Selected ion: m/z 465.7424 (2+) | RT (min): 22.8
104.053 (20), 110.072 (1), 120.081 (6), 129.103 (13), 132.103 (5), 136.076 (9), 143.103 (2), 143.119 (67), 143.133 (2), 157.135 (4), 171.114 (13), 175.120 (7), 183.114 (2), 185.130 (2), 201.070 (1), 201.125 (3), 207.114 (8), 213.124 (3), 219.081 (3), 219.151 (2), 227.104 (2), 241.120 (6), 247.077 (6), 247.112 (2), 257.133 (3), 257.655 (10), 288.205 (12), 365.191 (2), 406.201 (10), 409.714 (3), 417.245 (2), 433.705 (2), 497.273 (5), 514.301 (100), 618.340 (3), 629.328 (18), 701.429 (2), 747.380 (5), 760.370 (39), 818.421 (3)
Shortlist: {"GIMDPELR": "99%"}
Elemental formula: C39H67N11O13S
Calculated mass: 929.4641 Da
Error: +6.7 ppm
Share of listed intensity explained: 75%
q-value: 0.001
Source protein: Mg-protoporphyrin IX chelatase (SAMN02745219_01188, A0A1M6EGB9)
Protein positions: 208-215
Observed mass: 929.470 Da
Cleavage: one end was not made by the enzyme
Ion assignments: 104.053: imm M, 143.119: a2, 171.114: b2, 175.120: y1, 219.081: int MD-CO, 227.104: int PE, 247.077: int MD, 257.655: y4++, 288.205: y2, 417.245: y3, 497.273: y4-NH3, 514.301: y4, 629.328: y5, 760.370: y6

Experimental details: Sample organism: Desulfofundulus sp. TPOSR. Conditions of this sample: strain: TPOSR (DSM 110707); genome: GCF_011393055.1; material: cells; treatment: methanol (20 mM) as electron donor; time: mid-exponential phase. The digestion used trypsin. Instrument = Orbitrap Exploris 480; fragmentation = HCD.